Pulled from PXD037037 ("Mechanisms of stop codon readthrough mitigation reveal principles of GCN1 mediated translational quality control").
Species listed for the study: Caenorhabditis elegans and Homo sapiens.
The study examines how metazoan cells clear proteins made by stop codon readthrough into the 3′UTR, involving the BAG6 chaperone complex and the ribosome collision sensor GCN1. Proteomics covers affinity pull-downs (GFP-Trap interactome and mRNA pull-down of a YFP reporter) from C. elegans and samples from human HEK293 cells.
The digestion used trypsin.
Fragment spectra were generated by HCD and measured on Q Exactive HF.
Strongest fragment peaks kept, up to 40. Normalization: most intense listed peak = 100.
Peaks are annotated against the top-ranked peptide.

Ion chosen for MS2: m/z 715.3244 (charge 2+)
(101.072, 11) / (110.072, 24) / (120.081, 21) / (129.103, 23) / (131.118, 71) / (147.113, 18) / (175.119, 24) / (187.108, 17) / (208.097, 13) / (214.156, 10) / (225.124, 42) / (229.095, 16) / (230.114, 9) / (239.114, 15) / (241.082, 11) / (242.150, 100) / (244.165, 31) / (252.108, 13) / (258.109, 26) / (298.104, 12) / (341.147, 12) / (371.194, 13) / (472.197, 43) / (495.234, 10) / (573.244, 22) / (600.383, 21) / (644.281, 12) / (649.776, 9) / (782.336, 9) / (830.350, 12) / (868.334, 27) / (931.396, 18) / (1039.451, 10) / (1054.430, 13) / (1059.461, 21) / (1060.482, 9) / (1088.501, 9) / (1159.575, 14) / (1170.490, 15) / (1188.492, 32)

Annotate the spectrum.
y4 (472.197), y5 (573.244), y6 (644.281), y8 (830.350), y9 (931.396), y11 (1059.461), y12 (1188.492), b2 (242.150), b3 (371.194), y12-H2O (1170.490), y13-H2O 2+ (649.776), b2-NH3 (225.124), a2 (214.156), int GAT (230.114), int TH (239.114), int HN (252.108), int QE (258.109), imm Q (101.072), imm H (110.072)

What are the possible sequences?
IQEGATDAATHNAM - 0.99

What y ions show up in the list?
y4, y5, y6, y8, y9, y11 and y12.

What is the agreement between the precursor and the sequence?
Compared with the calculated m/z (715.3224), the error amounts to +2.7 ppm.

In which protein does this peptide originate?
Probable clathrin heavy chain 1 (chc-1, P34574, Caenorhabditis elegans), residues 868 to 881.

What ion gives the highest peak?
m/z 242.150 = b2; the first 2 residues (IQ), charge 1+.